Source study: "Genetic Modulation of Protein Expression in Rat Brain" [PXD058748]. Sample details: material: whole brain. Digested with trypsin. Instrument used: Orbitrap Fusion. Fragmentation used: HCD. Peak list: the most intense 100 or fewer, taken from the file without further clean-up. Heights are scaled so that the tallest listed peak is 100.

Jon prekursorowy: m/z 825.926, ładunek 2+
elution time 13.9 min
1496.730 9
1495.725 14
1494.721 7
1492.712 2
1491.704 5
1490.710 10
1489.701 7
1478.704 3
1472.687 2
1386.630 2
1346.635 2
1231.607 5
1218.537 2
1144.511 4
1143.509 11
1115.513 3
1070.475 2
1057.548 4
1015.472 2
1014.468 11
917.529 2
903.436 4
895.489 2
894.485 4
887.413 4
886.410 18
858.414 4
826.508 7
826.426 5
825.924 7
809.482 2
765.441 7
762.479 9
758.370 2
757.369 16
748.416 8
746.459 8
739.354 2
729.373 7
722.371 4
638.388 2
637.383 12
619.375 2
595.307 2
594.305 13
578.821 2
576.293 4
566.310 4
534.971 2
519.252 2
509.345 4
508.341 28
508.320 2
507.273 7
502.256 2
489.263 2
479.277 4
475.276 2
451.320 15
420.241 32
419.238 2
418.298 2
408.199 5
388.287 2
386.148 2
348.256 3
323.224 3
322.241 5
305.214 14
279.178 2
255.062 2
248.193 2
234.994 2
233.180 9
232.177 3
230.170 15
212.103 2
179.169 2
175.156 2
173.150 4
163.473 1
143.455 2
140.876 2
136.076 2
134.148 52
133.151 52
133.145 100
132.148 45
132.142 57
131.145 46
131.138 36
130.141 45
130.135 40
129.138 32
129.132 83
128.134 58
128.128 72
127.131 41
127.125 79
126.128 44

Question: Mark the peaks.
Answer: 451.320 y1, 508.341 y2, 637.383 y3, 765.441 y4, 894.485 y5, 1057.548 y6, 1231.607 y8, 420.241 b1, 507.273 b2, 594.305 b3, 757.369 b4, 886.410 b5, 1014.468 b6, 1143.509 b7, 619.375 y3-H2O, 748.416 y4-NH3, 489.263 b2-H2O, 576.293 b3-H2O, 739.354 b4-H2O, 479.277 a2, 566.310 a3, 729.373 a4, 858.414 a5, 1115.513 a7, 825.924 parent 2+, 136.076 Imm-Y, 305.214 intact tag, 126.128 tag reporter, 127.125 tag reporter, 127.131 tag reporter, 128.128 tag reporter, 128.134 tag reporter, 129.132 tag reporter, 129.138 tag reporter, 130.135 tag reporter, 130.141 tag reporter, 131.138 tag reporter, 131.145 tag reporter, 132.142 tag reporter, 132.148 tag reporter, 133.145 tag reporter, 133.151 tag reporter, 134.148 tag reporter, 509.345 y2 M+1, 595.307 b3 M+1, 638.388 y3 M+1, 758.370 b4 M+1, 826.426 parent 2+ M+1, 887.413 b5 M+1, 895.489 y5 M+1, 1015.472 b6 M+1, 1144.511 b7 M+1

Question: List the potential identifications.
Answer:
* (tmtpro)-DSSYEQEGK(tmtpro): 99%

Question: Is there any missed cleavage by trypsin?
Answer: None were missed.

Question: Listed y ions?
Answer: y1, y2, y3, y4, y5, y6 and y8.